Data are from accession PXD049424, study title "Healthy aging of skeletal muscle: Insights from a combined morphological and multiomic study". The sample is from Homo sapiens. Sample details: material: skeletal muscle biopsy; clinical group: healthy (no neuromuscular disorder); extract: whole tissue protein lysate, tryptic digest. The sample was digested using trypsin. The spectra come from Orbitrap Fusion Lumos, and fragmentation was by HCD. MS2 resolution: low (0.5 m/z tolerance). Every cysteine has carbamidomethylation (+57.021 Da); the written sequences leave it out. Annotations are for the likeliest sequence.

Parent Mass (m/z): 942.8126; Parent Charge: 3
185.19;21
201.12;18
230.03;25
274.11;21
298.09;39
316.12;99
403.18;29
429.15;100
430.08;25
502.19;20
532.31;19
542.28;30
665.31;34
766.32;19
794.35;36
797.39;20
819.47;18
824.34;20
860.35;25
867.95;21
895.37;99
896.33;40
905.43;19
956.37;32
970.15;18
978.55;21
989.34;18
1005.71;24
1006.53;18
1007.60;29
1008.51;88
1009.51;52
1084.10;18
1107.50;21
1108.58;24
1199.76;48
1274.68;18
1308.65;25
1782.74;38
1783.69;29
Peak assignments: 298.09: b3-H2O | 316.12: b3 | 403.18: y3 | 429.15: b4 | 430.08: b4 M+1 | 502.19: y4 | 542.28: b5 | 665.31: y5 | 794.35: y6 | 797.39: b7-H2O | 860.35: b16 2+ | 895.37: y7 | 896.33: y7 M+1 | 956.37: y17 2+ | 1008.51: y8 | 1009.51: y8 M+1 | 1107.50: y9 | 1199.76: y21 2+ | 1308.65: y12 | 1782.74: y16 | 1783.69: y16 M+1
Sequence: [+27.9949]-TSVILSWTKPDFDGGSVITEYVVER, probability 0.80 or TS[+27.9949]VILSWTKPDFDGGSVITEYVVER, probability 0.05
Protein: Titin (TTN, Q8WZ42); Species: Homo sapiens; Precursor neutral mass: 2825.416 Da